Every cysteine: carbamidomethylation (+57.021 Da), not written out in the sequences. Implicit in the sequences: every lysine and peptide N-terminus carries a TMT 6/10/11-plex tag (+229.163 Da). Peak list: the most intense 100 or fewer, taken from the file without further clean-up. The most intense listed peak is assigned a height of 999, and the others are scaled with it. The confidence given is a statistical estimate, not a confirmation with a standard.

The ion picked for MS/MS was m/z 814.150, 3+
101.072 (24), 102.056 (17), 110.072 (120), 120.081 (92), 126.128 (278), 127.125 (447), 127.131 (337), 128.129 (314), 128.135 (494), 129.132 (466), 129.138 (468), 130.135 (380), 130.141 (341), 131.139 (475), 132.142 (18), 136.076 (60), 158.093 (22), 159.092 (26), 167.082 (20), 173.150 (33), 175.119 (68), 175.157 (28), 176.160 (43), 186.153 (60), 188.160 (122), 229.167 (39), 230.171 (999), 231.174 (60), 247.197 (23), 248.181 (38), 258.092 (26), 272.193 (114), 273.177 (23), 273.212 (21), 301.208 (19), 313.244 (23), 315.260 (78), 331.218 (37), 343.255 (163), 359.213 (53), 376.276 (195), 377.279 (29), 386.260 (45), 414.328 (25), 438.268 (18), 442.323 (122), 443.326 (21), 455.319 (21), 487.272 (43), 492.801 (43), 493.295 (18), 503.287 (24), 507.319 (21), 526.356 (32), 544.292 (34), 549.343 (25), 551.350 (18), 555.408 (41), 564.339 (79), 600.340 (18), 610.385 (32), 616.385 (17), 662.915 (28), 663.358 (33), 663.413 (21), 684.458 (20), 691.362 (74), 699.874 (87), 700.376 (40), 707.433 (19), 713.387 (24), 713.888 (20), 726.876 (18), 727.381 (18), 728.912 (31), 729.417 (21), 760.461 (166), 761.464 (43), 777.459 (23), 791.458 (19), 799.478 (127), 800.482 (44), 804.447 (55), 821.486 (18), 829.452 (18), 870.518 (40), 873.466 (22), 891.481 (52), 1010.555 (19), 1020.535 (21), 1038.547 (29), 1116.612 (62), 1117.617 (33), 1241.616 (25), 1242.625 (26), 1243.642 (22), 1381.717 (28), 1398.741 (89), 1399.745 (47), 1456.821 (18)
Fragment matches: 376.28 y1 +K, 507.32 y2 +M, 564.34 y3 +G, 760.46 y5 +PV, 1116.61 y8 +PCV, 821.49 y11^2 +APK, 343.26 b1 +L, 442.32 b2 +V, 555.41 b3 +I, 684.46 b4 +E, 799.48 b5 +D, 870.52 b6 +A, 662.92 b8^2 +PK, 791.46 b10^2 +PC, 777.46 y10-NH3^2, 315.26 a1, 414.33 a2, 526.36 int APK, 102.06 immonium E, 230.17 tag ion, 126.13 reporter, 127.13 reporter, 127.13 reporter, 128.13 reporter, 128.14 reporter, 129.13 reporter, 129.14 reporter, 130.14 reporter, 130.14 reporter, 131.14 reporter, 132.14 reporter iso1, 231.17 tag ion iso1, 377.28 y1 iso1, 443.33 b2 iso1, 663.41 b8^2 iso1, 761.46 y5 iso1, 800.48 b5 iso1, 1117.62 y8 iso1
Best candidate: LVIEDAPKPCVPVGMK - confident, 99%
Modifications: only the fixed ones
Formula: C102[13C]12H193N22[15N]3O28S2
Calculated monoisotopic mass: 2439.4202 Da
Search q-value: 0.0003
Source protein: Ankyrin-3 (Ank3, G5E8K5)
Location: 1898-1913
Taxon: Mus musculus
Observed mass: 2439.428 Da

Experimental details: Species: Mus musculus. Sample conditions: material: skeletal muscle. enzyme=trypsin. MS instrument: Q Exactive HF.